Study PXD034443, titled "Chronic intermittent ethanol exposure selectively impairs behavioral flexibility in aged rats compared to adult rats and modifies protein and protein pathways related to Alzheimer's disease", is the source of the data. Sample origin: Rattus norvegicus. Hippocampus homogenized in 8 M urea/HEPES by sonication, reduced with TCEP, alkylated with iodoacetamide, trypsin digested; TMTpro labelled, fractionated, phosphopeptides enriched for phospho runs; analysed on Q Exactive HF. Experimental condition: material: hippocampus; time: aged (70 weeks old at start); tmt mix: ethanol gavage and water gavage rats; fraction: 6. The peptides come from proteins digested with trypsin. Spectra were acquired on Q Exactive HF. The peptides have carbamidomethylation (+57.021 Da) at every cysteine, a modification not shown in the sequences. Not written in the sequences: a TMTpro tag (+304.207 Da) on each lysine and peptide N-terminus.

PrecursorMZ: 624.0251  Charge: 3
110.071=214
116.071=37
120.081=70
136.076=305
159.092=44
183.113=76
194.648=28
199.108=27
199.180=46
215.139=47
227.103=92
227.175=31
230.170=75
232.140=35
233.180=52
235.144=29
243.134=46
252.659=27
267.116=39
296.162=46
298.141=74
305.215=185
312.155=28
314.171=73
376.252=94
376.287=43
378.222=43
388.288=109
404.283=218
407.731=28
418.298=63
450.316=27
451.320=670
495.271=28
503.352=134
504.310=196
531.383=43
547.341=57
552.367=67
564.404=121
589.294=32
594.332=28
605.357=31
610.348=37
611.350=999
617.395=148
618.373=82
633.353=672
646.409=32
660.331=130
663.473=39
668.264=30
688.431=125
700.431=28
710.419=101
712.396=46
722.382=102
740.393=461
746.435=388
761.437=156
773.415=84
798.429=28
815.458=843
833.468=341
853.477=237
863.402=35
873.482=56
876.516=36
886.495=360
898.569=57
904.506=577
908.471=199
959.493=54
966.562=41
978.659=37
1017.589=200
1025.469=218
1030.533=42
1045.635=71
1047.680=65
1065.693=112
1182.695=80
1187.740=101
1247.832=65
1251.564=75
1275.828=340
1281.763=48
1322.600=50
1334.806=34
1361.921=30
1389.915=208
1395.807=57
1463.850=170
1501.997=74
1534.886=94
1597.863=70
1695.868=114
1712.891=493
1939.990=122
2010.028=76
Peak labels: 451.320 is y1+, 611.350 is y2+, 740.393 is y3+, 853.477 is y4+, 966.562 is y5+, 376.252 is b1+, 504.310 is b2+, 633.353 is b3+, 746.435 is b4+, 833.468 is b5+, 904.506 is b6+, 1017.589 is b7+, 722.382 is y3-H2O+, 815.458 is b5-H2O+, 886.495 is b6-H2O+, 605.357 is a3+, 876.516 is a6+, 199.180 is int LL-CO, 215.139 is int EL-CO, 227.175 is int LL, 243.134 is int EL, 305.215 is intact tag
Plausible peptides:
1. AQELSALLECK: very strong, 99%
PTMs: only the fixed ones
Precursor error: +0.4 ppm
Explained intensity: 50%
Protein match: Haloacid dehalogenase like hydrolase domain containing 5 (Hdhd5, D3ZQB6)
Residues the ladder does not order: none